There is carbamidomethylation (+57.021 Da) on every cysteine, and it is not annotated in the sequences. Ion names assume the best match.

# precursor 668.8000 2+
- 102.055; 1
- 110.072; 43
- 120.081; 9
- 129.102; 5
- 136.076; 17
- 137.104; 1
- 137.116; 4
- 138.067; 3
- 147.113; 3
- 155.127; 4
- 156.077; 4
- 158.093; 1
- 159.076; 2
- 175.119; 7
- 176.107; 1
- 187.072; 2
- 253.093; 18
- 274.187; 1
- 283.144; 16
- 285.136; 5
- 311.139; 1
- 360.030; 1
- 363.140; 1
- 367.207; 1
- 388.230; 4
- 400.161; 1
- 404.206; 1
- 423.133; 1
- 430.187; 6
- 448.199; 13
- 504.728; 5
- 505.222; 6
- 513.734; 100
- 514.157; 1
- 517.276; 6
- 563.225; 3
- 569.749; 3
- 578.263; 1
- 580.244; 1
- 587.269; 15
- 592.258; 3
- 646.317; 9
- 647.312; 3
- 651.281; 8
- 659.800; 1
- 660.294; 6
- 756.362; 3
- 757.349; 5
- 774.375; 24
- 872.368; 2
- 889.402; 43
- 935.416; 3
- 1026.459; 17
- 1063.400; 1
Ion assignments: E immonium 102.055, H immonium 110.072, F immonium 120.081, Y immonium 136.076, y1-NH3 158.093, y1 175.119, internal HN[Deamidated] 253.093, y2 274.187, a2 283.144, internal FH 285.136, b2 311.139, y3 388.230, internal FHN[Deamidated] 400.161, b3-H2O 430.187, b3 448.199, y8-H2O^2+ 504.728, y8-NH3^2+ 505.222, y8^2+ 513.734, y4 517.276, b4 563.225, y9-H2O^2+ 578.263, y9^2+ 587.269, y5 646.317, precursor-H2O^2+ 659.800, y6-H2O 756.362, y6-NH3 757.349, y6 774.375, y7-NH3 872.368, y7 889.402, y8 1026.459
Suggested sequence: YFHN[Deamidated]QEENVR
Probability correct: 99%
Could also be: none found
Modifications: deamidation on N4
Formula: C58H81N17O20
Explained intensity: 85%
Cleavages seen: 9 of 9

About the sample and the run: The sample is from Homo sapiens. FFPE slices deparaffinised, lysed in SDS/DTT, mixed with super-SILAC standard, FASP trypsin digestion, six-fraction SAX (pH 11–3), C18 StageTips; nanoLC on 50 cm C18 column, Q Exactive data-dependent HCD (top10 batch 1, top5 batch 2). Sample details: material: formalin-fixed paraffin-embedded tumor tissue; clinical group: diffuse large B-cell lymphoma; mixed: patient tumor and super-SILAC cell line standard; extract: tryptic peptides, strong anion exchange fractionation. Method used for fragmentation: HCD.